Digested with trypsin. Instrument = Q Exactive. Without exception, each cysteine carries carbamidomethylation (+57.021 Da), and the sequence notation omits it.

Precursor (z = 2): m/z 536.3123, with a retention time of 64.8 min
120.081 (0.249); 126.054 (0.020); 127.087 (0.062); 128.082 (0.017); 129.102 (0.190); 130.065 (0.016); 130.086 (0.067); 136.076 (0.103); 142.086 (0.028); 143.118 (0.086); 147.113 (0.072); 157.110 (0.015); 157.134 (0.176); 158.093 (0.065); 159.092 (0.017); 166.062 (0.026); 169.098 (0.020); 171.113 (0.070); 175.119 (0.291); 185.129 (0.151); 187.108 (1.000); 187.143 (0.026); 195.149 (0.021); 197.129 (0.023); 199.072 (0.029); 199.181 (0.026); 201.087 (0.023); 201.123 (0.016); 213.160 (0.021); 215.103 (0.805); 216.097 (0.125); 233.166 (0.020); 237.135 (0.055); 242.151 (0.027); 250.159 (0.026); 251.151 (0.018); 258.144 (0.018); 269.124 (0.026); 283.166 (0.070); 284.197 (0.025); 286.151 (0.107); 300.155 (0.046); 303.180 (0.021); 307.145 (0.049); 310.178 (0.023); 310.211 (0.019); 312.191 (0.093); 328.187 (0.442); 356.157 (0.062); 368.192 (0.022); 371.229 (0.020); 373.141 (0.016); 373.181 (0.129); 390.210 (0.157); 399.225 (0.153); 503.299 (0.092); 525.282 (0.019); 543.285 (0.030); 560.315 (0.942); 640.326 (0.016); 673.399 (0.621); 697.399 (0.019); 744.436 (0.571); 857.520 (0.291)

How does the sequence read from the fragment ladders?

The precursor m/z of 536.3123 at charge 2+ translates to a neutral mass of 1070.610 Da.

From a start of water plus a proton (19.018), the y ions read from the C-terminal end:
y1 175.119: +156.101 = R
y2 303.180: +128.061 = Q
y3 390.210: +87.030 = S
y4 503.299: +113.089 = L/I
y5 560.315: +57.016 = G
y6 673.399: +113.084 = L/I
y7 744.436: +71.037 = A
y8 857.520: +113.084 = L/I
Delta mass, final y ion to intact peptide (MH+): 214.10 = tentatively D + V, order unknown

b series, N-terminal residue first, counted from a proton (1.007):
b2 215.103: +214.096 = tentatively D + V, order unknown
b3 328.187: +113.084 = L/I
b4 399.225: +71.038 = A

Combined: [gap 214.096]LALGLSQR. These steps give only the mass of each gap. L is written for L/I.

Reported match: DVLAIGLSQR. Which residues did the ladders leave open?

214.096 = DV (calculated 214.095)
Whole peptide: calculated 1070.608 Da, measured 1070.610.

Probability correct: 0.99
Assignments:
143.118	internal-IG-CO
157.110	y1-H2O
157.134	internal-LA-CO
158.093	y1-NH3
171.113	internal-IG
175.119	y1
185.129	internal-LA
187.108	a2
201.123	internal-LS
213.160	internal-VL
215.103	b2
216.097	internal-SQ
242.151	internal-AIG
258.144	internal-GLS
284.197	internal-VLA
286.151	y2-NH3
303.180	y2
310.178	b3-H2O
328.187	b3
371.229	a4
373.181	y3-NH3
390.210	y3
399.225	b4
503.299	y4
543.285	y5-NH3
560.315	y5
673.399	y6
744.436	y7
857.520	y8